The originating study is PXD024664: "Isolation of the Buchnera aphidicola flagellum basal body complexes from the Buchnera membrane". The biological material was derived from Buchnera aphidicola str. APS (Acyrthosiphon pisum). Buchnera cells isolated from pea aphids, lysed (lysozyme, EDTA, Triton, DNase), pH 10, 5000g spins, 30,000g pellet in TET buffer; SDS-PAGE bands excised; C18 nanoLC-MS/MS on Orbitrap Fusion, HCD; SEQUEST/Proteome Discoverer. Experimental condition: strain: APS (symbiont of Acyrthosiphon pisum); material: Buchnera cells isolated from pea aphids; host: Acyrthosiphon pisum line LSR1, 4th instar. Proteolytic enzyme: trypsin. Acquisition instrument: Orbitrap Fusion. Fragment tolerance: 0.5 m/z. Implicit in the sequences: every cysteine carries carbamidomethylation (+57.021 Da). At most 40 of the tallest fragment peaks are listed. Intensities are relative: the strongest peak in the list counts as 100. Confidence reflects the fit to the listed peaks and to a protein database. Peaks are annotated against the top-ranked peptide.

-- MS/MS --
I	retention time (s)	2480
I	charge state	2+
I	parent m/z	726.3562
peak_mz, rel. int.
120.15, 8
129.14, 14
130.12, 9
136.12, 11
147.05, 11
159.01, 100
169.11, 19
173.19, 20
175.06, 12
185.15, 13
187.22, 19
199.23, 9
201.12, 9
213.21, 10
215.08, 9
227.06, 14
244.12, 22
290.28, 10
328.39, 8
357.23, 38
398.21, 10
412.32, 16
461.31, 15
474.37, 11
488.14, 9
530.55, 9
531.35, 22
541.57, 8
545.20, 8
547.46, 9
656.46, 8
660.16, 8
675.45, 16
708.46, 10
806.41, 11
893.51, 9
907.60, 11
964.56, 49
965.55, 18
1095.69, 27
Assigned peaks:
mz,ion
147.05,y1 +K
461.31,y4 +NSI
675.45,y6 +DV
806.41,y7 +M
907.60,y8 +T
964.56,y9 +G
1095.69,y10 +M
357.23,b3 +LGW
488.14,b4 +M
545.20,b5 +G
129.14,y1-H2O
159.01,immonium W
965.55,y9 iso1
Possible identities:
#1 LGWMGTMDVNSIK	0.99
Elemental formula: C63H102N16O19S2
Theoretical neutral mass: 1450.6949 Da
Matched intensity: 50%
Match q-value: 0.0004
Source protein: UPF0114 protein in repA1-repA2 intergenic region (BUpL02, Q9ZEZ0)
Protein positions: 94-106
Precursor neutral mass: 1450.698 Da